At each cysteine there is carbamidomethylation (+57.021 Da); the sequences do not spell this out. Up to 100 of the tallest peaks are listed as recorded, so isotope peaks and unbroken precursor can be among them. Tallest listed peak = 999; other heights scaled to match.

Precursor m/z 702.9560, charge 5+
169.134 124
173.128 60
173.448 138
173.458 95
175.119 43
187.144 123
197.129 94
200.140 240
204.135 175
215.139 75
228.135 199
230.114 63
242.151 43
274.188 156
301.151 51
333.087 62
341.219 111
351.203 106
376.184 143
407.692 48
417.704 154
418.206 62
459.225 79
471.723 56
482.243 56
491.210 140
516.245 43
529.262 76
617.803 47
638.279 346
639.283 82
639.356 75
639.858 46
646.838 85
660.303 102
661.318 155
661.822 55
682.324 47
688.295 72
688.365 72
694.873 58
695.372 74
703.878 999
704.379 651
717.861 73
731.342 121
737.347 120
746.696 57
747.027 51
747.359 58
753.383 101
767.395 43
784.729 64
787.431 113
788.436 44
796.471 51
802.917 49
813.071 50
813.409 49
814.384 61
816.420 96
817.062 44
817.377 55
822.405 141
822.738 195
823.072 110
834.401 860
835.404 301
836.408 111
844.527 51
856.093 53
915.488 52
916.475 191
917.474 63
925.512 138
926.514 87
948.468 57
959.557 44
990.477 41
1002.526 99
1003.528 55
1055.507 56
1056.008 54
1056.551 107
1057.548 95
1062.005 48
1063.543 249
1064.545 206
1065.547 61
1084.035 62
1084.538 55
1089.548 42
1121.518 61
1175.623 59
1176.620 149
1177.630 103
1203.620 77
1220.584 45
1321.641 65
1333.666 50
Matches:
  VDKGEMATQALSIMEDRPHQINVLPVFDNDK 0.99
Chemical formula: C151H244N42O50S2
Calculated monoisotopic mass: 3509.7283 Da
Mass error: +4.4 ppm
Backbone bonds with an ion: 13 of 30
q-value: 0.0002
Protein match: Sugar isomerase, KpsF/GutQ family (kdsD, D5REE4)
Precursor neutral mass: 3509.744 Da
Order not shown by the fragments: V1-E5, T8-A10, L11-I13, M14-H19, I21-N22, V23-L24, N29-K31
Peak labels:
301.151  int(DKG)
376.184  y3
407.692  b8-H2O²⁺
417.704  y7²⁺
418.206  y7²⁺ isotope
459.225  int(PVFD)
471.723  b9-H2O²⁺
491.210  y4
516.245  b10²⁺
529.262  b5
638.279  y5
639.283  y5 isotope
660.303  b6
688.295  int(PVFDND)
731.342  b7
737.347  y6
746.696  b20³⁺
747.027  b20³⁺ isotope
747.359  b20³⁺ 2nd isotope
814.384  b8-H2O
817.377  y7-NH3
822.405  b22³⁺
822.738  b22³⁺ isotope
823.072  b22³⁺ 2nd isotope
834.401  y7
835.404  y7 isotope
836.408  y7 2nd isotope
1055.507  b19²⁺
1056.008  b19²⁺ isotope
1084.035  y18²⁺
1084.538  y18²⁺ isotope
Another precursor seems to contribute: NLLFEVEVADVR, 2+, precursor 702.38. Ions: y1 175.119, b2 228.135, y2 274.188, b3 341.219, y6 688.365, y7 787.431, y8 916.475, y9 1063.543

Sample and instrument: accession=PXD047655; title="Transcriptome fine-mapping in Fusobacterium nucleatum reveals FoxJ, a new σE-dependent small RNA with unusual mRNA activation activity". Sample species: Fusobacterium nucleatum subsp. nucleatum ATCC 23726. Recorded for this sample: strain: ATCC 23726; material: cells; genome: NZ_CP028109.1. Proteolytic enzyme: trypsin. Recorded with HCD fragmentation (instrument: Orbitrap Fusion).